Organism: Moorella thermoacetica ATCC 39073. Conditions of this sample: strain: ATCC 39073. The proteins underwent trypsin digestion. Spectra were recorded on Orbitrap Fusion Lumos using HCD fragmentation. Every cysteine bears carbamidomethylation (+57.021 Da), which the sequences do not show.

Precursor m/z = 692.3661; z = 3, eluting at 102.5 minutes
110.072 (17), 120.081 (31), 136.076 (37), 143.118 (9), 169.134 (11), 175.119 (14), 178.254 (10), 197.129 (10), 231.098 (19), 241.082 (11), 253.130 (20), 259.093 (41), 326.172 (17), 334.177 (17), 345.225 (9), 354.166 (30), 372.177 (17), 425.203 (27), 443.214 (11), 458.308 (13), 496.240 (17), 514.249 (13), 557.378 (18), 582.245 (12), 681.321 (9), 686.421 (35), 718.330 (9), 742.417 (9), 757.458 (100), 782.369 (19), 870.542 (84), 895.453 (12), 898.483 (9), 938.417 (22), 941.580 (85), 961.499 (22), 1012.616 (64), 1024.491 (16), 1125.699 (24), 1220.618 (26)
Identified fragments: 175.119 [y1 +R]; 681.321 [y5]; 782.369 [y6 +T]; 895.453 [y7 +I]; 1024.491 [y8 +E]; 1220.618 [y10 +PV]; 742.417 [b8]; 136.076 [Imm-Y]
Hits:
#1 TASQAGLIIPVEITVYEDR 90%
Modified residues: none | Chemical formula: C92H151N23O31 | Precursor mass error: -8.7 ppm | Matched intensity: 15% | Bond coverage: 7 of 18 | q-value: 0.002 | Precursor neutral mass: 2074.076 Da